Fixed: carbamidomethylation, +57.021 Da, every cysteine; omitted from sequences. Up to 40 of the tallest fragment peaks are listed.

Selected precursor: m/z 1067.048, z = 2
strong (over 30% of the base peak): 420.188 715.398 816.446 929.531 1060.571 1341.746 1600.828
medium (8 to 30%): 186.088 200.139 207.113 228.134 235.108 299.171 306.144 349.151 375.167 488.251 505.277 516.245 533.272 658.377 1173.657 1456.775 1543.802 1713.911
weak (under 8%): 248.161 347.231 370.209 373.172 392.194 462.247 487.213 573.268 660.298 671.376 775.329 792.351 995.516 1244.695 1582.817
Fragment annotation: 186.088 int AN, 200.139 int NI-CO, 207.113 a2, 228.134 int NI, 235.108 b2, 248.161 y2, 299.171 int ANI, 306.144 b3, 347.231 y3, 349.151 int YAN, 373.172 int IGSD, 392.194 a4, 420.188 b4, 505.277 a5, 516.245 b5-NH3, 533.272 b5, 573.268 b6-NH3, 658.377 y6, 660.298 b7-NH3, 671.376 y13(2+), 715.398 y7, 775.329 b8-NH3, 792.351 b8, 816.446 y8, 929.531 y9, 1060.571 y10, 1173.657 y11, 1244.695 y12, 1341.746 y13, 1456.775 y14, 1543.802 y15, 1582.817 y16-H2O, 1600.828 y16, 1713.911 y17
Possible sequences: {"AYANIGSDPALMLTGPVDVTK": 0.99}
Modifications: none | Molecular formula: C94H153N23O31S | Bonds covered: 16 of 20 | Measured neutral mass: 2132.081 Da

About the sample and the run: The sample was obtained from Methylocystis hydrogenophila. Recorded for this sample: strain: SC2; material: cells. Digestion of the proteins employed trypsin. Instrument | Q Exactive.